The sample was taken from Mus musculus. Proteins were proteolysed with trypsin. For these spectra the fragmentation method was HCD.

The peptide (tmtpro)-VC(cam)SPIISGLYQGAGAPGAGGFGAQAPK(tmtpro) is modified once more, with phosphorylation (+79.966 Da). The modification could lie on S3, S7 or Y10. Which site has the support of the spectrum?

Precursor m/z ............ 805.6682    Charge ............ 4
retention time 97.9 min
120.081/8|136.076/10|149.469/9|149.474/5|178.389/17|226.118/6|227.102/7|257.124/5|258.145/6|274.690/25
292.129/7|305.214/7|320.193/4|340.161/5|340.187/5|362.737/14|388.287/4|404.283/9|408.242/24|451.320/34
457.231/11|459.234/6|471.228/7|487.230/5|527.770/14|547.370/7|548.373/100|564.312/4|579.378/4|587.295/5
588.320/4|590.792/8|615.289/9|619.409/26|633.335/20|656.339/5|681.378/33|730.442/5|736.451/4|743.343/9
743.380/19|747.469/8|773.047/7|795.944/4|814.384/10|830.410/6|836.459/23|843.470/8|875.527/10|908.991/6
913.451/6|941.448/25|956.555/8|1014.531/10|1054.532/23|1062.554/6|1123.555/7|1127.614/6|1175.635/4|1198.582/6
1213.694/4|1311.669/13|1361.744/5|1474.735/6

With the modification on S3 there is a fit to b5 at 941.448 and b6 at 1054.532; with it on S7 there is not. S3 accounts for b5 at 941.448, b6 at 1054.532 and b9 at 1311.669, which Y10 cannot do. Site: S3. Peptide: (tmtpro)-VC(cam)S(ph)PIISGLYQGAGAPGAGGFGAQAPK(tmtpro).

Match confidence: 99%
Identified fragments: 548.373 -> y2; 451.320 -> y1; 681.378 -> y12²⁺; 619.409 -> y3; 941.448 -> b5; 274.690 -> y2²⁺; 1054.532 -> b6; 633.335 -> b3-H3PO4; 1311.669 -> b9; 136.076 -> immonium Y; 875.527 -> y6; 404.283 -> b1; 956.555 -> b6-H3PO4; 747.469 -> y4; 843.470 -> b5-H3PO4; 120.081 -> immonium F; 1123.555 -> b7-H2O; 292.129 -> YQ internal; 305.214 -> tag ion; 913.451 -> a5; 258.145 -> ISG internal; 1474.735 -> b10; 226.118 -> GAP internal; 1198.582 -> b8; 1361.744 -> y12; 257.124 -> QGA internal; 340.161 -> PGAGG internal; 730.442 -> y4-NH3; 487.230 -> PGAGGF internal; 564.312 -> b2; 1213.694 -> b9-H3PO4